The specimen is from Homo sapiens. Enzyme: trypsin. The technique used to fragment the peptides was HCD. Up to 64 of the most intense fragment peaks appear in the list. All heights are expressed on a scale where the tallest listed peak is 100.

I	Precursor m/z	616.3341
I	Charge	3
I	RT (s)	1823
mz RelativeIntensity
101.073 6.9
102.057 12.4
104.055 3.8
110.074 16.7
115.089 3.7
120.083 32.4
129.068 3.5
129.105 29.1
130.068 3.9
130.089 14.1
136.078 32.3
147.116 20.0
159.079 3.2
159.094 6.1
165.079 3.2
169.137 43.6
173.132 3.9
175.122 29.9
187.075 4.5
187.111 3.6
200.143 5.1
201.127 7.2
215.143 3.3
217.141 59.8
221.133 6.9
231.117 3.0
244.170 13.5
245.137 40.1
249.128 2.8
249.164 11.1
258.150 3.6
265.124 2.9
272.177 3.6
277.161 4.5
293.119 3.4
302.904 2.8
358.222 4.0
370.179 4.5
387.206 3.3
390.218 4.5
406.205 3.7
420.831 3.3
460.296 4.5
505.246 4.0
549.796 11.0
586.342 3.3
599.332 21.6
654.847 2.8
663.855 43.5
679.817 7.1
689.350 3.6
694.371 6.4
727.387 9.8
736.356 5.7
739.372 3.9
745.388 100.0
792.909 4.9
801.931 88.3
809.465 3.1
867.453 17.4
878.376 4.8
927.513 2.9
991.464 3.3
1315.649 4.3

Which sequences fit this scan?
{"LMIYEVSKRPSGVPDR": "99%"}

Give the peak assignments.
  745.388 y13^2
  801.931 y14^2
  217.141 a2
  663.855 y12^2
  245.137 b2
  136.078 imm Y
  175.122 y1
  599.332 y11^2
  867.453 y15^2
  549.796 y10^2
  727.387 y7
  370.179 y3-17
  358.222 b3
  104.055 imm M
  387.206 y3
  654.847 y12-18^2

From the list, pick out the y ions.
y1, y3, y7, y10, y11, y12, y13, y14 and y15.

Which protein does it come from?
Immunoglobulin lambda variable 2-8 (IGLV2-8, P01709), residues 67 to 82.

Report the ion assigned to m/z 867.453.
m/z 867.453 is labelled y15^2, which refers to the last 15 residues (MIYEVSKRPSGVPDR), charge 2+.

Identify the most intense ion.
The annotation at m/z 745.388 is y13^2, which stands for the last 13 residues (YEVSKRPSGVPDR), charge 2+.